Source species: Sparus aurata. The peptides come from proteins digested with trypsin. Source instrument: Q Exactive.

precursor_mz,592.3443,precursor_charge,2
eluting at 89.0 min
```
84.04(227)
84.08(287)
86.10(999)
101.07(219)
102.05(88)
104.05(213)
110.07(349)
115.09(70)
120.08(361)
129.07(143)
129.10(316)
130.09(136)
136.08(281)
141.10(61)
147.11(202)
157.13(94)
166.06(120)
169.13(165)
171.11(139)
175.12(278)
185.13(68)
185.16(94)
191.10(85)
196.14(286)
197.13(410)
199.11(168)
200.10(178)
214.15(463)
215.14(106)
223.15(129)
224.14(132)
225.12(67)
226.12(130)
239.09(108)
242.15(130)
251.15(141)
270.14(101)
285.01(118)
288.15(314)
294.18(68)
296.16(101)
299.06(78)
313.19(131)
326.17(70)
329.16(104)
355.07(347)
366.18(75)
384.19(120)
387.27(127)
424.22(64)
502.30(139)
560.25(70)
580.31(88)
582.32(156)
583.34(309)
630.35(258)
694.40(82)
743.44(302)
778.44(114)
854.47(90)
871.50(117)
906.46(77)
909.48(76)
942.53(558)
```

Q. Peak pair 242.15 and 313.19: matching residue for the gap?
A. Gap: 71.04 | Match: alanine (A) | Residue mass: 71.04

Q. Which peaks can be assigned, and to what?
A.
mz,ion
175.12,y1 +R
387.27,y3 +LV
502.30,y4 +D
630.35,y5 +Q
743.44,y6 +L
871.50,y7 +Q
942.53,y8 +A
242.15,b2 +QI
313.19,b3 +A
854.47,y7-NH3
224.14,b2-H2O
225.12,b2-NH3
296.16,b3-NH3
424.22,b4-NH3
101.07,a1
214.15,a2
583.34,parent-H2O++
84.04,immonium Q-NH3
86.10,immonium L/I

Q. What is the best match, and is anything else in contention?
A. QIAQLQDLVR (prob. 0.99)

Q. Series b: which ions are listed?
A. b2 and b3.